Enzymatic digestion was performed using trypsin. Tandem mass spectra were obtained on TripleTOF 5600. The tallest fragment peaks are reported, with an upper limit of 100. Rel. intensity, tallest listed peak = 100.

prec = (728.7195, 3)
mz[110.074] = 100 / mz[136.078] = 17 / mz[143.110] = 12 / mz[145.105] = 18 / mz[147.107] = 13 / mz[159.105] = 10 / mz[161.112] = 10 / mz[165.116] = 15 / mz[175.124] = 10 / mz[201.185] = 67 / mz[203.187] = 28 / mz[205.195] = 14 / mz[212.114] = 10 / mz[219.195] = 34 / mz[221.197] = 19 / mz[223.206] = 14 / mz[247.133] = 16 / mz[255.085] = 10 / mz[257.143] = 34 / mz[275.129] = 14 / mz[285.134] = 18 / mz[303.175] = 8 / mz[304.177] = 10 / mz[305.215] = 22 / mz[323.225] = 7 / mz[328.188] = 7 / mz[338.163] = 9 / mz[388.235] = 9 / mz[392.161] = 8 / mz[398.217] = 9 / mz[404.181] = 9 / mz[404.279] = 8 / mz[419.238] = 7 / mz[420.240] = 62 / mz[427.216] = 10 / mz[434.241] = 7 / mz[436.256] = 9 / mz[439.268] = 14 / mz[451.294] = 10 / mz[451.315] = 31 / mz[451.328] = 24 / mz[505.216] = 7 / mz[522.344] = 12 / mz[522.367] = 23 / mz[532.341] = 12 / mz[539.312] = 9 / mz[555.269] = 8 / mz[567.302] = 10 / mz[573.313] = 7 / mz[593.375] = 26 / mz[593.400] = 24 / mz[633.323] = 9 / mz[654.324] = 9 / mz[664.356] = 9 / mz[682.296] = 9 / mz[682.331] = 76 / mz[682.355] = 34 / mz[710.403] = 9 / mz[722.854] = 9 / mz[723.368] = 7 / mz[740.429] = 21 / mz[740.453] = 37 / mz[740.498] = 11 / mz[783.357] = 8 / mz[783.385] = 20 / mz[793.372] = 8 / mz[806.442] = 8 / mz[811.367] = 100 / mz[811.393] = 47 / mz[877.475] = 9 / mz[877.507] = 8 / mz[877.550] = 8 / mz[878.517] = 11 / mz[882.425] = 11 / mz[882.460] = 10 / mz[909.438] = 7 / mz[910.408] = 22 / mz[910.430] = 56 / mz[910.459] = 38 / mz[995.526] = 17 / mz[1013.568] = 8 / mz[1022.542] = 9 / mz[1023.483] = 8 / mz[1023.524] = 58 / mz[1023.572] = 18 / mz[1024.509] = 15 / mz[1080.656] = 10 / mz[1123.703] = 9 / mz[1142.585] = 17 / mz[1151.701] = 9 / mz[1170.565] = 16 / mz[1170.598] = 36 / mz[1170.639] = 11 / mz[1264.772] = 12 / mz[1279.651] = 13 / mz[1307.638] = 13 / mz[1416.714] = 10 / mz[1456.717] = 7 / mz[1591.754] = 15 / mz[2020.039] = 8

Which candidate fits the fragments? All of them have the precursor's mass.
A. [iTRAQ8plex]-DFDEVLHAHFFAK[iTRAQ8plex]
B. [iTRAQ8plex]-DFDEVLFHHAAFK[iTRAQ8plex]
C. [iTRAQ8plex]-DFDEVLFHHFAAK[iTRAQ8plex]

Best fit: C

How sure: 0.99
Ion assignments: int. LFH 398.217, b1 420.240, y5(2+) 439.268, y1 451.315, y2 522.344, a2 539.312, b2 567.302, y3 593.400, b8(2+) 654.324, b3 682.331, b9(2+) 722.854, y4 740.453, b4-H2O 793.372, b4 811.367, y5 877.507, b5 910.459, a6 995.526, b6 1023.524, b7 1170.598, a8 1279.651, b8 1307.638, b10 1591.754